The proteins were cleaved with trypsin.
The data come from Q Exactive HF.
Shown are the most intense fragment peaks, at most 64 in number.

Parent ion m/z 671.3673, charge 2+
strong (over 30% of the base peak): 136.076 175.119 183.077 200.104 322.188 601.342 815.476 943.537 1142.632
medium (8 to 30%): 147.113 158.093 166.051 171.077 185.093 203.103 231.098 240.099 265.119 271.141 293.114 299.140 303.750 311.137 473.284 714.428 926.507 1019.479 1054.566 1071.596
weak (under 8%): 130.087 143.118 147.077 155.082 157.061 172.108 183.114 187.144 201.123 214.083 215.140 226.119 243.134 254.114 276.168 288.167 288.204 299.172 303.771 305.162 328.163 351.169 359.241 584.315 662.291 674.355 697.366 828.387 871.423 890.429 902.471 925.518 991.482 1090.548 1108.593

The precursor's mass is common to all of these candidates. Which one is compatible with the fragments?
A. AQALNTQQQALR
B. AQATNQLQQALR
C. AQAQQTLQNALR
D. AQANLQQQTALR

C
Count the b and y ions that match: 7 for A, 7 for B, 12 for C and 7 for D.

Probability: 0.99
Peak annotations:
200.104 b2
175.119 y1
815.476 y7
943.537 y8
1142.632 y10
183.077 b2-NH3
601.342 y5
714.428 y6
271.141 b3
158.093 y1-NH3
1071.596 y9
473.284 y4
926.507 y8-NH3
1054.566 y9-NH3
359.241 y3
187.144 TL-CO internal
925.518 y8-H2O
288.204 y2
172.108 a2
328.163 QAQ internal
584.315 y5-NH3
299.172 NAL internal
215.140 TL internal
254.114 b3-NH3